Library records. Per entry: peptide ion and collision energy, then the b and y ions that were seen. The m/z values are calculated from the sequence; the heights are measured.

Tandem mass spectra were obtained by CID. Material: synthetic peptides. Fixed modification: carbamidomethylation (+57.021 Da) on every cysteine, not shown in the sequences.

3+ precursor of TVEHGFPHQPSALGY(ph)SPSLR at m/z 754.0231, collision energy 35
234.116 10 b4 2+
262.627 10 b5 2+
280.164 20 y5 2+
288.203 20 y2
330.166 30 b3
336.161 10 b6 2+
375.235 30 y3
430.189 70 y7 2+
453.217 360 b8 2+
467.225 180 b4
472.288 150 y4
486.731 110 y8 2+
517.246 869 b9 2+
522.250 30 y9 2+
524.246 100 b5
559.320 140 y5
565.773 190 b10 2+
609.289 130 b11 2+
614.292 939 y11 2+
644.807 839 b12 2+
671.315 440 b6
678.321 160 y12 2+
701.349 729 b13 2+
729.860 380 b14 2+
746.851 80 y13 2+
768.367 60 b7
795.377 390 y14 2+
802.349 180 y6
851.375 160 b15 2+
859.371 999 y7
868.911 70 y15 2+
894.891 140 b16 2+
897.422 390 y16 2+
905.426 410 b8
943.417 60 b17 2+
965.952 410 y17 2+
972.455 470 y8
986.933 70 b18 2+
1030.473 180 y18 2+
1033.485 829 b9
1043.492 220 y9
1080.007 10 y19 2+
1130.538 170 b10
1227.577 919 y11
1288.607 10 b12
1401.691 30 b13
1589.747 20 y14

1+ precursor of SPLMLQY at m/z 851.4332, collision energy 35
298.176 110 b3
310.140 30 y2
423.224 70 y3
429.217 280 b4
542.301 699 b5
554.264 70 y4
667.348 30 y5
670.359 999 b6
764.401 20 y6

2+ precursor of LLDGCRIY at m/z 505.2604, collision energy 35
182.081 90 y1
227.175 270 b2
295.165 20 y2
342.202 100 b3
358.181 30 b6 2+
392.176 50 y6 2+
399.224 20 b4
414.723 200 b7 2+
448.718 60 y7 2+
451.266 50 y3
611.297 50 y4
668.318 190 y5
715.356 50 b6
783.345 999 y6
828.440 180 b7
896.429 40 y7

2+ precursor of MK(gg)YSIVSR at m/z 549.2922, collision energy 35
175.119 20 y1
262.151 80 y2
361.219 150 y3
362.703 10 y6 2+
374.186 240 b2
474.303 70 y4
483.772 200 y7 2+
537.249 150 b3
561.336 250 y5
624.281 20 b4
724.399 999 y6
737.365 70 b5
836.433 70 b6
923.466 20 b7
966.537 30 y7